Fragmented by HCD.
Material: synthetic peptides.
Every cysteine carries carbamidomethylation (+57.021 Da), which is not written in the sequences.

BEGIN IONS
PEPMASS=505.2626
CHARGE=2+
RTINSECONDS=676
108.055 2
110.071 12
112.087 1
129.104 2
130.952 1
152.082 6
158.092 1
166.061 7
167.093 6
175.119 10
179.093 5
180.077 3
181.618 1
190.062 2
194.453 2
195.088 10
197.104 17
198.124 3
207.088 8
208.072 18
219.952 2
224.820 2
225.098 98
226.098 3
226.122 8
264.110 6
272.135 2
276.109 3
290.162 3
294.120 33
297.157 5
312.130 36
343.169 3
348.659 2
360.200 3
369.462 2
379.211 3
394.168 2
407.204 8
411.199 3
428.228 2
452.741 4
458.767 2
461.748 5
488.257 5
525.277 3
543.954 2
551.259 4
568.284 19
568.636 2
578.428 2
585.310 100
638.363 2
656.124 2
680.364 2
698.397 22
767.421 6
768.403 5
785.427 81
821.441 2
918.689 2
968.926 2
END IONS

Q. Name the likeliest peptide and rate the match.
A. SHSIPQANR, 99%

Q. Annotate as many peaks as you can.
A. 110.07 is immonium H, 112.09 is immonium R-NH3, 158.09 is y1-NH3, 175.12 is y1, 197.10 is a2, 207.09 is b2-H2O, 225.10 is b2, 272.14 is y2-NH3, 294.12 is b3-H2O, 297.16 is int(PQA), 312.13 is b3, 343.17 is y3-NH3, 360.20 is y3, 407.20 is b4-H2O, 411.20 is int(PQAN), 452.74 is y8-H2O(2+), 461.75 is y8(2+), 488.26 is y4, 568.28 is y5-NH3, 585.31 is y5, 698.40 is y6, 767.42 is y7-H2O, 768.40 is y7-NH3, 785.43 is y7

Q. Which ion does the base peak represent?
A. It is y5 at m/z 585.310: the last 5 residues (PQANR), charge 1+.

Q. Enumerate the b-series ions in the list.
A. b2 and b3.

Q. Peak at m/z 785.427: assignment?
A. The annotation at m/z 785.427 is y7, which stands for the last 7 residues (SIPQANR), charge 1+.